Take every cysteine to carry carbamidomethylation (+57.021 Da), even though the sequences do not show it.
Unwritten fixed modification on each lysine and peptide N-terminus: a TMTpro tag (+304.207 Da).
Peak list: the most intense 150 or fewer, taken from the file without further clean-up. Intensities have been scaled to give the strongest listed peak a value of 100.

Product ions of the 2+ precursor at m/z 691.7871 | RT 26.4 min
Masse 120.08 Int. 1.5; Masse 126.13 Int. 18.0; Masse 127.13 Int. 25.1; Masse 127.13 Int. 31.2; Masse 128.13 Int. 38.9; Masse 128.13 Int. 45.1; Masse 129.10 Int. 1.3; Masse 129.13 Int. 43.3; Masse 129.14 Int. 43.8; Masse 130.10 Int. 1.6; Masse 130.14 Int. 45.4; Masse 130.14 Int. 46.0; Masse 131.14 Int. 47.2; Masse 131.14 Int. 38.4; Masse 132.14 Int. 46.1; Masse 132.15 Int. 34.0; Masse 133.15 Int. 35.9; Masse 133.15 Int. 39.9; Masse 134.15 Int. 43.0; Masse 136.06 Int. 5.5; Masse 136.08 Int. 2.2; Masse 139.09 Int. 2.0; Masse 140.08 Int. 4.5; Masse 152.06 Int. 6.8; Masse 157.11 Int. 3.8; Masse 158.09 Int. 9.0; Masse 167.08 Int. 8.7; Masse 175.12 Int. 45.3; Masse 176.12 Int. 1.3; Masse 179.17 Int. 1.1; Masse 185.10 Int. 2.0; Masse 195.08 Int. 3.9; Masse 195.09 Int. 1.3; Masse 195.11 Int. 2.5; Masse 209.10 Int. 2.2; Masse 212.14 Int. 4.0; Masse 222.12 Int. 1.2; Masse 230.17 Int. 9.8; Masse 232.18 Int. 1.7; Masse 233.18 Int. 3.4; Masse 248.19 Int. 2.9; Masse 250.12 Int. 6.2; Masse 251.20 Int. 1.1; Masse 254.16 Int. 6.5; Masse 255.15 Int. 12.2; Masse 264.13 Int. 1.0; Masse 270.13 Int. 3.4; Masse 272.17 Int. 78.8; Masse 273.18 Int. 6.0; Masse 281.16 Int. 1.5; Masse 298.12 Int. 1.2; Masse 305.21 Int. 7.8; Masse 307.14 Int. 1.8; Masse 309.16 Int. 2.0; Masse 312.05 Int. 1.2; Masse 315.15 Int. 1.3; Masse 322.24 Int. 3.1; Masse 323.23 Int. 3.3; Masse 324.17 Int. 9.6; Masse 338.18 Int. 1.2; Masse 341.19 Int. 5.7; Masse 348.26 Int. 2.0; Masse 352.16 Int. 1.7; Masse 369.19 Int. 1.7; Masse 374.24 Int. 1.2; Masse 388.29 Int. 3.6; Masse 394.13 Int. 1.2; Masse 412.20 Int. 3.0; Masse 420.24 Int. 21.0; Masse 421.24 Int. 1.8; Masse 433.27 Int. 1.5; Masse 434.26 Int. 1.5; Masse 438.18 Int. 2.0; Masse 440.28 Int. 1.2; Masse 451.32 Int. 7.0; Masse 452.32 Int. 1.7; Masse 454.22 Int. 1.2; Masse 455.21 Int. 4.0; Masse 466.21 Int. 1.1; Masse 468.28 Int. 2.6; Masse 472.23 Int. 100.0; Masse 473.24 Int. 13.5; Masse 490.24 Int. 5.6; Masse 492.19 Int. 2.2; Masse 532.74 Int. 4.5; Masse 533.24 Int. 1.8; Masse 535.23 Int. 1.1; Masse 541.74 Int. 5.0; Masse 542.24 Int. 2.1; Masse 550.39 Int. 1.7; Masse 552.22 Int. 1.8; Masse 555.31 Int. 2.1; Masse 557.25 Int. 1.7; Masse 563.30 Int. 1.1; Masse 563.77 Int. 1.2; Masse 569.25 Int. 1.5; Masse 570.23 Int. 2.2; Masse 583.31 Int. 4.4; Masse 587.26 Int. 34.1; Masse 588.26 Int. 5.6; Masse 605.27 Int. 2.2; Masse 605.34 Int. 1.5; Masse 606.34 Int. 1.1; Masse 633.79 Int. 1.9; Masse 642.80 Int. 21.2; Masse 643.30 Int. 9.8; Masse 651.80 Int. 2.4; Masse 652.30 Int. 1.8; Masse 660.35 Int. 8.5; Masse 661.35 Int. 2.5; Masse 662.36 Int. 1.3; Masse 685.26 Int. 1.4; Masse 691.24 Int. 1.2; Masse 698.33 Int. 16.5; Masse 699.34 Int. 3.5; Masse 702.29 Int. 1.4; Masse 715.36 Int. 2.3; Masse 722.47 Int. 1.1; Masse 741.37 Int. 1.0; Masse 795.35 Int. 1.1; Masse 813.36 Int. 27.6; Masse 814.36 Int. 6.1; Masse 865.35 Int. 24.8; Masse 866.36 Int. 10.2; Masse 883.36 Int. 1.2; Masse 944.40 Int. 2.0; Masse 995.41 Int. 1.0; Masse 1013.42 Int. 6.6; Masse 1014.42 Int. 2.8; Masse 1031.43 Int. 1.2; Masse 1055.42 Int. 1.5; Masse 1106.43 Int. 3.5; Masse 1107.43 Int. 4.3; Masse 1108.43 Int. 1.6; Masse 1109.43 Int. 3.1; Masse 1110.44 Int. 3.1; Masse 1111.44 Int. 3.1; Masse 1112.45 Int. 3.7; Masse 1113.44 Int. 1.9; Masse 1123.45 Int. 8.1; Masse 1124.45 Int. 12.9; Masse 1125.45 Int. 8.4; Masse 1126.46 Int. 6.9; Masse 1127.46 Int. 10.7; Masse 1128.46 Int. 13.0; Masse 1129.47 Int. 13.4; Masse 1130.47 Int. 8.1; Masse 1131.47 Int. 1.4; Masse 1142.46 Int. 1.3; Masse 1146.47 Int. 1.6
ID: DYDDMS[+79.9663]PR - 99%
Modifications: phosphorylation on S6
Calculated mass: 1381.5546 Da
Cleavages seen: 7 of 7
Protein match: Heterogeneous nuclear ribonucleoprotein K (Hnrnpk, P61979)
Species: Mus musculus
Residues whose order the peaks leave open: none
Annotated peaks: 126.13 reporter ion | 127.13 reporter ion | 127.13 reporter ion | 128.13 reporter ion | 128.13 reporter ion | 129.13 reporter ion | 129.14 reporter ion | 130.14 reporter ion | 130.14 reporter ion | 131.14 reporter ion | 131.14 reporter ion | 132.14 reporter ion | 132.15 reporter ion | 133.15 reporter ion | 133.15 reporter ion | 134.15 reporter ion | 136.08 imm(Y) | 157.11 y1-H2O | 158.09 y1-NH3 | 175.12 y1 | 176.12 y1 M+1 | 254.16 y2-H2O | 255.15 y2-NH3 | 272.17 y2 | 273.18 y2 M+1 | 305.21 tag ion | 341.19 y3-H3PO4 | 394.13 internal YDD | 420.24 b1 | 421.24 b1 M+1 | 472.23 y4-H3PO4 | 473.24 y4-H3PO4 M+1 | 555.31 a2 | 583.31 b2 | 587.26 y5-H3PO4 | 588.26 y5-H3PO4 M+1 | 642.80 parent-H3PO4++ | 643.30 parent-H3PO4++ M+1 | 698.33 b3 | 699.34 b3 M+1 | 702.29 y6-H3PO4 | 795.35 b4-H2O | 813.36 b4 | 814.36 b4 M+1 | 865.35 y7-H3PO4 | 866.36 y7-H3PO4 M+1 | 944.40 b5 | 1013.42 b6-H3PO4 | 1014.42 b6-H3PO4 M+1

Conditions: This one is from Mus musculus. Sample conditions: run type: fraction series; material: leukemia cells from xenograft; health: CRLF2-rearranged Ph-like B-cell acute lymphoblastic leukemia; treatment: ruxolitinib in vivo; extract: TiO2 phosphopeptide enrichment; mixed channels: ruxolitinib 0, 3, 7, 28, 56 days in two xenograft models; fraction: 4. The proteins were cleaved with trypsin. For these measurements the instrument was Q Exactive HF and fragmentation was done by HCD.